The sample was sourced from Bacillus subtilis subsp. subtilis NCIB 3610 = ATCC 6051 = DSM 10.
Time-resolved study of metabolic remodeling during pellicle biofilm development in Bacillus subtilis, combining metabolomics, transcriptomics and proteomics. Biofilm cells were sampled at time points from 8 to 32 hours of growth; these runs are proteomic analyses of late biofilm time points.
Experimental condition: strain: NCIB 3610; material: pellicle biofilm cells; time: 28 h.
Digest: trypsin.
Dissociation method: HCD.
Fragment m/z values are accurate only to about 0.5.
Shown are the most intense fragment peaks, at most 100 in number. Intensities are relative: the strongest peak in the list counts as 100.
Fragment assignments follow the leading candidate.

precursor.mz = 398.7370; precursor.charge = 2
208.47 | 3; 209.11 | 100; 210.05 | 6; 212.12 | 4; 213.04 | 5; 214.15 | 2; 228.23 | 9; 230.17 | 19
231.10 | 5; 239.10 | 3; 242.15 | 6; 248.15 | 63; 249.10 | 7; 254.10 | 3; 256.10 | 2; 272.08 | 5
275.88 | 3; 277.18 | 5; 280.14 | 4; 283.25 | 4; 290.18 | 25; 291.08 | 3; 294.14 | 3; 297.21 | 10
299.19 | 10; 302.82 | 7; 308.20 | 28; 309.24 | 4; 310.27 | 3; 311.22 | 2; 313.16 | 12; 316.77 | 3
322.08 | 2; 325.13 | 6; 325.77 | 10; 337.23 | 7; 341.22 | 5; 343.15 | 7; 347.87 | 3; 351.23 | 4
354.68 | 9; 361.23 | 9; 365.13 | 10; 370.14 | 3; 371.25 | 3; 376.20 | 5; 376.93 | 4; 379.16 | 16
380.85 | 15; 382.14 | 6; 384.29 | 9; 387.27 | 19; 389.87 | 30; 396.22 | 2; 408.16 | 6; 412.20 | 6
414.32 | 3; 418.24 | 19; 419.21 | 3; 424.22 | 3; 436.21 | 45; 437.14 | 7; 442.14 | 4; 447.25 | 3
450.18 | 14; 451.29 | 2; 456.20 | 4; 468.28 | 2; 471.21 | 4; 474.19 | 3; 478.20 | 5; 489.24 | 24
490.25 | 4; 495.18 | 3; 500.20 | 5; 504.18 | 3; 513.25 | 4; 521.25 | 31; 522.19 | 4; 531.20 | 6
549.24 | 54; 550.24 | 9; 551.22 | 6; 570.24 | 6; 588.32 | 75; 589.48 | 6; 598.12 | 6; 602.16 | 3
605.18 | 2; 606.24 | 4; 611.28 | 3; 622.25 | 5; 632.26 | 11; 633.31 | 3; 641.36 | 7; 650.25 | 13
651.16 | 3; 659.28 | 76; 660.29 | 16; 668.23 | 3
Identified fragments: 248.15 y2 +TK, 361.23 y3 +L, 418.24 y4 +G, 489.24 y5 +A, 588.32 y6 +V, 659.28 y7 +A, 209.11 b2 +HA, 308.20 b3 +V, 379.16 b4 +A, 436.21 b5 +G, 549.24 b6 +L, 650.25 b7 +T, 325.77 b7(2+), 471.21 y5-H2O, 641.36 y7-H2O, 290.18 b3-H2O, 632.26 b7-H2O, 280.14 a3, 389.87 precursor-H2O(2+), 419.21 y4 isotope, 437.14 b5 isotope, 490.25 y5 isotope, 550.24 b6 isotope, 589.48 y6 isotope, 633.31 b7-H2O isotope, 651.16 b7 isotope, 660.29 y7 isotope
Candidates, best first:
* HAVAGLTK - almost certain
PTMs: none; Formula: C35H61N11O10; Calculated mass: 795.4603 Da; Error: -1.1 ppm; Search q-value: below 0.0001; Protein match: 2-dehydro-3-deoxy-D-gluconate 5-dehydrogenase (kduD, P50842); Organism: Bacillus subtilis; Residues the ladder does not order: none